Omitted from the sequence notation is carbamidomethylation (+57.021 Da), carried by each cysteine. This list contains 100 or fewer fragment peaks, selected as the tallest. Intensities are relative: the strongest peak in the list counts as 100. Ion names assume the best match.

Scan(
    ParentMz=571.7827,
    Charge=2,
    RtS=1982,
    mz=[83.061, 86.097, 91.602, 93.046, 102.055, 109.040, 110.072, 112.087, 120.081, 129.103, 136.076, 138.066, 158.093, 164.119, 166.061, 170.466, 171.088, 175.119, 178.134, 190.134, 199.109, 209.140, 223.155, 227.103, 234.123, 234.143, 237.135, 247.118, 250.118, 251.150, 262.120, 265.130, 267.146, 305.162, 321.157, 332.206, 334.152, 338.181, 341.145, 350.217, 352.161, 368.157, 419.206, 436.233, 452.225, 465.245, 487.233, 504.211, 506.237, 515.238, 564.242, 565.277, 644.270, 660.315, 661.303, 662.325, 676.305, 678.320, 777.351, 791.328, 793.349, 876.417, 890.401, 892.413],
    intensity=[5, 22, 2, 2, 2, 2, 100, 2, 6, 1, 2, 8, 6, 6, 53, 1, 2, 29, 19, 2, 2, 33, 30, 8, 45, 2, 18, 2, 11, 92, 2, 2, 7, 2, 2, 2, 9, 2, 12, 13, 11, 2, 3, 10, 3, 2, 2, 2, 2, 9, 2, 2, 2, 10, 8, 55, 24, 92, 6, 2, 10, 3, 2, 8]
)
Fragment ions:
  175.12 y1
  436.23 y3
  565.28 y4
  678.32 y5
  793.35 y6
  892.41 y7
  515.24 y8++
  251.15 b2
  350.22 b3
  465.25 b4
  158.09 y1-NH3
  305.16 y2-NH3
  419.21 y3-NH3
  660.32 y5-H2O
  661.30 y5-NH3
  506.24 y8-H2O++
  332.21 b3-H2O
  223.16 a2
  209.14 int HV-CO
  234.12 int NF-CO
  237.14 int HV
  262.12 int NF
  352.16 int HVD
  504.21 int P(ox)ENF
  86.10 immonium L/I
  102.06 immonium E
  110.07 immonium H
  112.09 immonium R-NH3
  120.08 immonium F
Peptide: LHVDP(ox)ENFR - likely, 70%
Neutral mass: 1141.551 Da

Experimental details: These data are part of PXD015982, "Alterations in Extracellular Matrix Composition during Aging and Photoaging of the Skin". The sample was taken from Homo sapiens. Cryo-milled skin was extracted step-wise into a cellular fraction (NaCl/CHAPS), a soluble ECM fraction (chaotrope) and an insoluble ECM fraction (CNBr digest). Each fraction was digested by FASP with trypsin and analysed by nanoLC C18 120-min gradient on an LTQ Orbitrap Velos with top-20 CID. The sample: material: skin, forearm (sun-exposed); extract: cellular fraction (NaCl/CHAPS). Proteolysis was carried out with trypsin. Acquisition instrument: LTQ Orbitrap Velos.